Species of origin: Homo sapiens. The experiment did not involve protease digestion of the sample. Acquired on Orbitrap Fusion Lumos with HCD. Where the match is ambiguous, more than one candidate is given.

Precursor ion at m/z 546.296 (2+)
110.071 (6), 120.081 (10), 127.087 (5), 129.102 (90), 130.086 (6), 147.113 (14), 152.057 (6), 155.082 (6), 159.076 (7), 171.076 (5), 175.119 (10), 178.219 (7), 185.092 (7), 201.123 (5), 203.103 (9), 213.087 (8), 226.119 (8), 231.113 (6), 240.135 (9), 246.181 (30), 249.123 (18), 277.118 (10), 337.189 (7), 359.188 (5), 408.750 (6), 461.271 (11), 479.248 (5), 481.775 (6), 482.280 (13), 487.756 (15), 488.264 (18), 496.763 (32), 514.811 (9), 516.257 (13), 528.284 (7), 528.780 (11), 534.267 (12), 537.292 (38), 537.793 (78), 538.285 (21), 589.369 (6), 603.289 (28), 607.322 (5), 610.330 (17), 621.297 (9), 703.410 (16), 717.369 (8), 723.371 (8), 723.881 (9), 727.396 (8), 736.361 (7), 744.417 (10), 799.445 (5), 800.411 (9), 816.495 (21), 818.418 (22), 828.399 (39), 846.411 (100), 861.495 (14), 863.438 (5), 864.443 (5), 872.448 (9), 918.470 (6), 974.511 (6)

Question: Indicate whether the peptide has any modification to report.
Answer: Negative.

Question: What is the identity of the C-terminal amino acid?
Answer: V (valine).

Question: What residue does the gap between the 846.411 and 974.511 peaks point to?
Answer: Taking the difference yields 128.100, in agreement with lysine (K), residue mass 128.095.

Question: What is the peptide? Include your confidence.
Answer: ETFRSPQKV
Posterior probability: 99%

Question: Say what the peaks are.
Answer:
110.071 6 ?
120.081 10 imm F
127.087 5 ?
129.102 90 ?
130.086 6 ?
147.113 14 ?
152.057 6 ?
155.082 6 ?
159.076 7 ?
171.076 5 ?
175.119 10 ?
178.219 7 ?
185.092 7 int SP
201.123 5 ?
203.103 9 a2
213.087 8 b2-H2O
226.119 8 int PQ
231.113 6 int TF-H2O
240.135 9 ?
246.181 30 y2
249.123 18 int TF
277.118 10 ?
337.189 7 ?
359.188 5 ?
408.750 6 ?
461.271 11 ?
479.248 5 b8-NH3++
481.775 6 y8++
482.280 13 ?
487.756 15 b8++
488.264 18 int FRSP
496.763 32 ?
514.811 9 ?
516.257 13 b4-H2O
528.284 7 ?
528.780 11 ?
534.267 12 b4
537.292 38 prec-H2O++
537.793 78 ?
538.285 21 ?
589.369 6 ?
603.289 28 b5-H2O
607.322 5 ?
610.330 17 ?
621.297 9 b5
703.410 16 ?
717.369 8 ?
723.371 8 ?
723.881 9 ?
727.396 8 ?
736.361 7 ?
744.417 10 ?
799.445 5 ?
800.411 9 ?
816.495 21 ?
818.418 22 a7
828.399 39 b7-H2O
846.411 100 b7
861.495 14 y7
863.438 5 ?
864.443 5 ?
872.448 9 ?
918.470 6 ?
974.511 6 b8
Probably mixed in: EFLNKSVQK [z=2] - 147.113 -> y1, 277.118 -> b2, 461.271 -> y4, 589.369 -> y5, 703.410 -> y6, 816.495 -> y7